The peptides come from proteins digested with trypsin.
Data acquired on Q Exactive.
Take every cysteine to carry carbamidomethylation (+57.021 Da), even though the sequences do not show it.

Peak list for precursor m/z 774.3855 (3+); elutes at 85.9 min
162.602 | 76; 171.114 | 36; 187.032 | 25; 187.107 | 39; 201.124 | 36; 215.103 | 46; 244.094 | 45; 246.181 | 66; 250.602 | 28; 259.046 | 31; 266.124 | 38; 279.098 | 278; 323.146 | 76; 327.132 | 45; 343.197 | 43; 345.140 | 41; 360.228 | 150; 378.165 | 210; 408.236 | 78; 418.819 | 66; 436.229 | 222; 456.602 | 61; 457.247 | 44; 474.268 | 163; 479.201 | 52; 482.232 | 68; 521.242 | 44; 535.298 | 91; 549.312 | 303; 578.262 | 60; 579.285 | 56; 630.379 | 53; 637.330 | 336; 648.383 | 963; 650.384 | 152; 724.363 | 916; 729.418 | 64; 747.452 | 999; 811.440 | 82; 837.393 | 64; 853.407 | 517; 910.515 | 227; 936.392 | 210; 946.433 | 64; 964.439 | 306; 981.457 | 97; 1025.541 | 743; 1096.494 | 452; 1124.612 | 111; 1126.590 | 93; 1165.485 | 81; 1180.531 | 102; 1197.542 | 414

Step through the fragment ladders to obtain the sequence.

The precursor at m/z 774.3855, charge 3+, has a neutral mass of 2320.135 Da.

y ladder (C-terminus first), start = water + proton (19.018):
y2 246.181: +227.163 = a gap that could be K + V
y3 360.228: +114.047 = N
y4 474.268: +114.040 = N
y5 637.330: +163.062 = Y
y6 724.363: +87.033 = S
y7 853.407: +129.044 = E
y8 981.457: +128.050 = Q
y9 1096.494: +115.037 = D
y10 1197.542: +101.048 = T
The gap from the last y ion to the whole peptide (MH+) is 1123.60, which corresponds to a gap that this step does not resolve

b series | from N-terminus | start H+ (1.007):
b 266.124: +265.117 = a gap that could be H + Q
b 323.146: +57.022 = G
b 436.229: +113.083 = L/I
b 549.312: +113.083 = L/I
b 648.383: +99.071 = V
b 747.452: +99.069 = V
b 910.515: +163.063 = Y
b 1025.541: +115.026 = D
b 1124.612: +99.071 = V

What the steps support is [265.117]GLLVVYDVTDQESYNN[227.163]; they leave the rest open. Read L as L or I.

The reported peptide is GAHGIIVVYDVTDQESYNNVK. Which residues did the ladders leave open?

265.117 = GAH (calculated 265.117)
227.163 = VK (calculated 227.163)
Peptide mass: 2320.134 Da (calculated).

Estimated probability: 0.99
Fragment assignments: {"246.181": "y2", "360.228": "y3", "474.268": "y4", "637.330": "y5", "724.363": "y6", "853.407": "y7", "981.457": "y8", "1096.494": "y9", "1197.542": "y10", "837.393": "y14²⁺", "266.124": "b3", "323.146": "b4", "436.229": "b5", "549.312": "b6", "648.383": "b7", "747.452": "b8", "910.515": "b9", "1025.541": "b10", "1124.612": "b11", "343.197": "y3-NH3", "457.247": "y4-NH3", "964.439": "y8-NH3", "482.232": "y8-H2O²⁺", "630.379": "b7-H2O", "408.236": "a5", "171.114": "int(GI)", "187.107": "int(DV-CO)", "201.124": "int(VT)", "215.103": "int(DV)", "244.094": "int(DQ)", "279.098": "int(YD)", "327.132": "int(TDQ-H2O)", "345.140": "int(TDQ)", "378.165": "int(VYD)"}